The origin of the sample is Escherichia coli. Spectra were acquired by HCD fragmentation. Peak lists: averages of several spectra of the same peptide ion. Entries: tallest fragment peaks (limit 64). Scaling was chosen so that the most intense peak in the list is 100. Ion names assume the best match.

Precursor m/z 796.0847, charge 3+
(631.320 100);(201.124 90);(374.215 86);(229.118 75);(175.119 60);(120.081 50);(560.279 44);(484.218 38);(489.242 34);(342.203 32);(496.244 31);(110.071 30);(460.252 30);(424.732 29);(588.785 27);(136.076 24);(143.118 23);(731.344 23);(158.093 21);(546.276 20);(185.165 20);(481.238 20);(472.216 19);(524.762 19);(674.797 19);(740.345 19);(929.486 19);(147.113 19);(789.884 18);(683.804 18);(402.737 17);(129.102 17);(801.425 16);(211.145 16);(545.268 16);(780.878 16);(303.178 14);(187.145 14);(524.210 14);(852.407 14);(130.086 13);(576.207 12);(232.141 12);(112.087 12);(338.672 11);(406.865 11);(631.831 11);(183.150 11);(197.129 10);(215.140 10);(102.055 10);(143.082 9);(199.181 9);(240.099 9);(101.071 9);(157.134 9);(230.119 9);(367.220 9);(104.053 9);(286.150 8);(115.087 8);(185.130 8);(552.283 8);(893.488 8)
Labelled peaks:
- y1, 175.119
- y2, 232.141
- y3, 303.178
- y4, 374.215
- y5, 489.242
- y6, 560.279
- y7, 631.320
- y9, 801.425
- y11, 929.486
- y1-NH3, 158.093
- y3-NH3, 286.150
- y5-NH3, 472.216
- DLI internal, 342.203
- immonium E, 102.055
- immonium M, 104.053
- immonium R-NH3, 112.087
Peptide candidates: {"M(+15.99)ETKDLIVIGGGINGAGIAADAAGR": 0.90}
Elemental formula: C100H172N30O35S | Theoretical neutral mass: 2385.2322 Da | Intensity explained: 34% | Cleavages seen: 9 of 24 | From protein: Aerobic glycerol-3-phosphate dehydrogenase (glpD, P13035) | Species: Escherichia coli | Residues whose order the peaks leave open: M1-N14, G15-A16, G17-I18